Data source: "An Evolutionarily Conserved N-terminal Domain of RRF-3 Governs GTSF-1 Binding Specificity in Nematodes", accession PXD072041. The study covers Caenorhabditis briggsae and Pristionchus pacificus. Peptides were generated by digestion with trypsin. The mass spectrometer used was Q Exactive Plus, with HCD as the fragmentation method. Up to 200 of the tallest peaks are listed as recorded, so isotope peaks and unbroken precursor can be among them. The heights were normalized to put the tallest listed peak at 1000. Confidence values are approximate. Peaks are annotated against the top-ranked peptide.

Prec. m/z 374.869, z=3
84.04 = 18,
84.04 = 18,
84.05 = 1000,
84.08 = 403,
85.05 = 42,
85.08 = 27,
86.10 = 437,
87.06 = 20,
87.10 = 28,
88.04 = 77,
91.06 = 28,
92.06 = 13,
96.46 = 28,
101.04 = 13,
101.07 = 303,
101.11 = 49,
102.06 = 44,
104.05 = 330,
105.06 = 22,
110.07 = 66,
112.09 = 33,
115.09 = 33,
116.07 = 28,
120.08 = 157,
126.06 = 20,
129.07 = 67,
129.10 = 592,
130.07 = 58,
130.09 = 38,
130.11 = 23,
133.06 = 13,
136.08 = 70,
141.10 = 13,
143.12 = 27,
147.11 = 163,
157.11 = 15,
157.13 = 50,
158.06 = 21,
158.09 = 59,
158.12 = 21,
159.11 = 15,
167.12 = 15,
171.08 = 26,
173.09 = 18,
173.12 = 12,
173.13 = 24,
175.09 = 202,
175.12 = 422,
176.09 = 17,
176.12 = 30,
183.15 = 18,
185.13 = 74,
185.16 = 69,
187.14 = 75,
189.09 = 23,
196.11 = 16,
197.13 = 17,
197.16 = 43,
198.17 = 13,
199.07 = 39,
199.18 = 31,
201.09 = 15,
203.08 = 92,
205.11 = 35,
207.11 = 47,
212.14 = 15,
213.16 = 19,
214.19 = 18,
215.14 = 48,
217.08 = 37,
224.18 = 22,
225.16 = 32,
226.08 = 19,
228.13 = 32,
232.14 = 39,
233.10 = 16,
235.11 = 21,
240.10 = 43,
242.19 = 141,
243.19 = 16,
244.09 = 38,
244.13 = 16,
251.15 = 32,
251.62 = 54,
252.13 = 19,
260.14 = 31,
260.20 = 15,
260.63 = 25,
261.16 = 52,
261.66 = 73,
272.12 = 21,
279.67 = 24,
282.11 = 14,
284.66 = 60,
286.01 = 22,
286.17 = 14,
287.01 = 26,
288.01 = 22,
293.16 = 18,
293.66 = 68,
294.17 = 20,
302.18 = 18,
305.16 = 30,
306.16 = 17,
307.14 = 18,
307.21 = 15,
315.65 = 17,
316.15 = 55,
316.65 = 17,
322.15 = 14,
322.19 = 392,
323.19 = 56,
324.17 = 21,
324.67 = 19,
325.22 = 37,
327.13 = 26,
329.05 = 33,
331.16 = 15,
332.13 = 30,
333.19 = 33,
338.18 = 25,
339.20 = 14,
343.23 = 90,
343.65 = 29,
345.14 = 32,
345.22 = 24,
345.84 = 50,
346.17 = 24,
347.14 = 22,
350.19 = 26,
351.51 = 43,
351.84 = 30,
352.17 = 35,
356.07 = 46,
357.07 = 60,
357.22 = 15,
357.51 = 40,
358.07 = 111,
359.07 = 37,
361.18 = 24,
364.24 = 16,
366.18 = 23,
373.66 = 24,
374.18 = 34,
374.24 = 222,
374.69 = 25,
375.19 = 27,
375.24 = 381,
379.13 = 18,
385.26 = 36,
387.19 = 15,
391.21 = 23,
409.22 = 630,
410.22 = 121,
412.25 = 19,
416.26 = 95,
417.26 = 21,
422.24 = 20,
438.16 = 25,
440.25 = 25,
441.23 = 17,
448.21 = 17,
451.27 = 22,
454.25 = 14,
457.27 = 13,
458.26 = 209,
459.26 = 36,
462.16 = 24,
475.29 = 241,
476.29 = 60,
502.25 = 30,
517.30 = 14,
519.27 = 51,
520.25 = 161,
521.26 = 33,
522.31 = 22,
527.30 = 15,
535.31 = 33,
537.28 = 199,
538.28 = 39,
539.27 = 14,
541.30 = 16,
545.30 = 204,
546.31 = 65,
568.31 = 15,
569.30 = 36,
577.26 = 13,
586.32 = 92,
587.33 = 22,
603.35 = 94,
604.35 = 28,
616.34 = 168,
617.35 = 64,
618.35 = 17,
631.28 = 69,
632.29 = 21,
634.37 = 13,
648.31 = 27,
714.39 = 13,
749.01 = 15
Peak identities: 175.12 [y1 +R], 322.19 [y2 +F], 409.22 [y3 +S], 205.11 [y3 2+], 537.28 [y4 +Q], 242.19 [b2 +KL], 343.23 [b3 +T], 458.26 [b4 +D], 586.32 [b5 +Q], 293.66 [b5 2+], 157.11 [y1-H2O], 158.09 [y1-NH3], 305.16 [y2-NH3], 391.21 [y3-H2O], 196.11 [y3-H2O 2+], 519.27 [y4-H2O], 520.25 [y4-NH3], 260.14 [y4-H2O 2+], 260.63 [y4-NH3 2+], 648.31 [y5-NH3], 324.17 [y5-H2O 2+], 224.18 [b2-H2O], 225.16 [b2-NH3], 325.22 [b3-H2O], 440.25 [b4-H2O], 441.23 [b4-NH3], 568.31 [b5-H2O], 569.30 [b5-NH3], 284.66 [b5-H2O 2+], 101.11 [a1], 214.19 [a2], 327.13 [int. TDQ-H2O], 345.14 [int. TDQ], 84.05 [Imm-Q-NH3], 84.08 [Imm-K-NH3], 86.10 [Imm-L/I], 88.04 [Imm-D], 101.07 [Imm-Q], 112.09 [Imm-R-NH3], 120.08 [Imm-F], 85.05 [Imm-Q-NH3 M+1], 85.08 [Imm-K-NH3 M+1], 87.10 [Imm-L/I M+1], 176.12 [y1 M+1], 243.19 [b2 M+1], 294.17 [b5 2+ M+1], 323.19 [y2 M+1], 410.22 [y3 M+1], 459.26 [b4 M+1], 521.26 [y4-NH3 M+1], 538.28 [y4 M+1]
Call: KLTDQQSFR (99%)
Modifications: none | Share of listed intensity explained: 47% | Bond coverage: 7 of 8 | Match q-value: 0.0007 | Protein: Mtch-1 (WBGene00273759, A0A2A6B6X5) | Taxon: Pristionchus pacificus | Residues whose order the peaks leave open: K1-L2